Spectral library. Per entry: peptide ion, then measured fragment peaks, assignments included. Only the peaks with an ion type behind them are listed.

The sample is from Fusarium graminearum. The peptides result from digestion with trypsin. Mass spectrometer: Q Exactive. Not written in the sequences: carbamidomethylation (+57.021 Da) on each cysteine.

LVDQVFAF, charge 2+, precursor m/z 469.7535
```text
72.082	13.3 "imm V"
86.097	13.4 "imm L/I"
101.072	2.3 "imm Q"
120.081	100.0 "imm F"
166.087	65.7 "y1"
185.165	11.0 "a2"
200.140	1.2 "internal QV-CO"
213.161	10.9 "b2"
215.104	1.2 "internal VD"
219.113	6.2 "y2-H2O"
219.150	1.5 "internal VF-CO"
228.135	2.2 "internal QV"
237.124	14.2 "y2"
244.094	14.9 "internal DQ"
247.144	4.5 "internal VF"
318.183	2.2 "internal VFA"
328.189	4.0 "b3"
343.162	16.5 "internal VDQ"
439.217	1.1 "b4-NH3"
442.233	2.4 "internal VDQV"
456.246	12.0 "b4"
490.234	2.3 "internal DQVF"
527.320	2.7 "a5"
538.294	2.1 "b5-NH3"
555.316	7.6 "b5"
```
How sure: very strong

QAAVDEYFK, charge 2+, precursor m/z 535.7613
```text
84.045	24.2 "imm E-H2O"
84.082	26.1 "imm K-NH3"
101.072	21.4 "a1"
120.081	57.0 "imm F"
129.103	34.6 "y1-H2O"
130.087	24.2 "y1-NH3"
136.076	41.2 "imm Y"
143.118	35.8 "internal AV-CO"
147.113	55.1 "y1"
171.112	7.3 "internal AV"
172.109	27.9 "a2"
182.093	29.9 "b2-H2O"
183.077	17.4 "b2-NH3"
187.108	4.9 "internal VD-CO"
200.103	21.7 "b2"
215.103	7.2 "internal VD"
217.082	5.4 "internal DE-CO"
245.077	25.8 "internal DE"
253.130	12.7 "b3-H2O"
254.115	14.0 "b3-NH3"
271.140	9.9 "b3"
286.141	6.6 "internal AVD"
293.116	4.7 "internal EY"
294.181	53.2 "y2"
344.147	9.8 "internal VDE"
352.198	10.9 "b4-H2O"
353.183	9.0 "b4-NH3"
408.142	27.5 "internal DEY"
415.183	7.4 "internal AVDE"
457.247	34.6 "y3"
467.227	28.5 "b5-H2O"
526.758	69.7 "precursor-H2O 2+"
555.213	4.7 "internal DEYF"
568.279	14.8 "y4-H2O"
586.286	25.9 "y4"
596.270	45.5 "b6-H2O"
684.292	6.9 "y5-NH3"
701.317	100.0 "y5"
759.333	23.3 "b7-H2O"
800.383	21.6 "y6"
871.424	40.4 "y7"
906.397	7.9 "b8-H2O"
```
How sure: very strong

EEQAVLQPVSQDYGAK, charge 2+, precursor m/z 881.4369
```text
129.066	1.7 "internal GA"
147.113	1.8 "y1"
171.113	1.9 "internal AV"
200.104	6.1 "internal QA"
231.098	2.5 "a2"
240.098	2.8 "internal EQ-H2O"
241.082	10.2 "b2-H2O"
242.150	3.9 "internal LQ"
258.109	5.5 "internal EQ"
259.092	4.2 "b2"
275.172	4.6 "y3"
299.172	6.6 "internal QAV"
311.136	4.2 "internal EQA-H2O"
329.147	2.7 "internal EQA"
331.125	4.3 "internal SQD"
369.141	44.4 "b3-H2O"
387.152	18.4 "b3"
428.215	3.3 "internal EQAV"
430.192	2.3 "a4"
438.235	13.0 "y4"
440.179	30.8 "b4-H2O"
458.189	23.3 "b4"
527.248	8.1 "internal PVSQD"
529.262	5.3 "a5"
539.247	9.7 "b5-H2O"
553.265	8.8 "y5"
557.259	15.1 "b5"
652.332	2.5 "b6-H2O"
664.300	2.5 "y6-NH3"
670.345	5.6 "b6"
681.321	4.2 "y6"
768.355	21.5 "y7"
867.422	4.2 "y8"
946.456	4.7 "y9-H2O"
947.446	3.1 "y9-NH3"
964.476	100.0 "y9"
1074.526	8.7 "y10-H2O"
1075.511	27.3 "y10-NH3"
1092.534	8.9 "y10"
1205.620	37.5 "y11"
1304.689	10.4 "y12"
1375.724	4.8 "y13"
```
How sure: very strong

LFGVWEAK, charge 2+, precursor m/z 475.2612
```text
72.082	3.8 "imm V"
84.045	1.5 "imm E-H2O"
84.082	9.1 "imm K-NH3"
86.097	100.0 "imm L/I"
120.081	68.6 "imm F"
129.103	13.5 "y1-H2O"
130.087	4.9 "y1-NH3"
147.113	8.3 "y1"
159.092	25.6 "imm W"
200.140	2.6 "y2-H2O"
205.097	2.0 "internal FG"
218.150	16.8 "y2"
233.166	50.4 "a2"
261.161	8.2 "b2"
316.130	8.5 "internal WE"
318.182	4.3 "b3"
329.183	8.6 "y3-H2O"
343.177	5.9 "internal GVW"
347.193	7.4 "y3"
387.167	3.7 "internal WEA"
472.221	6.1 "internal GVWE"
515.262	3.1 "y4-H2O"
533.274	15.8 "y4"
632.342	4.3 "y5"
689.363	34.7 "y6"
785.405	1.4 "b7-H2O"
836.429	9.5 "y7"
```
How sure: very strong

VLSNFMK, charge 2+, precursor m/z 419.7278
```text
60.045	1.5 "imm S"
72.082	100.0 "imm V"
84.082	4.7 "imm K-NH3"
86.097	57.1 "imm L/I"
87.056	4.4 "imm N"
104.054	1.4 "imm M"
120.081	7.1 "imm F"
129.103	5.6 "y1-H2O"
130.087	3.6 "y1-NH3"
147.113	10.0 "y1"
185.165	47.9 "a2"
202.083	17.9 "internal SN"
213.161	8.7 "b2"
234.124	2.1 "internal NF-CO"
251.122	1.6 "internal FM-CO"
260.143	1.3 "y2-H2O"
262.121	1.3 "internal NF"
278.154	15.0 "y2"
279.117	1.1 "internal FM"
297.155	1.4 "internal LSN-H2O"
315.167	3.1 "internal LSN"
331.140	1.2 "internal SNF-H2O"
349.151	20.2 "internal SNF"
425.223	8.9 "y3"
462.237	2.0 "internal LSNF"
539.268	2.6 "y4"
626.299	21.7 "y5"
721.373	1.1 "y6-H2O"
739.385	7.3 "y6"
```
How sure: very strong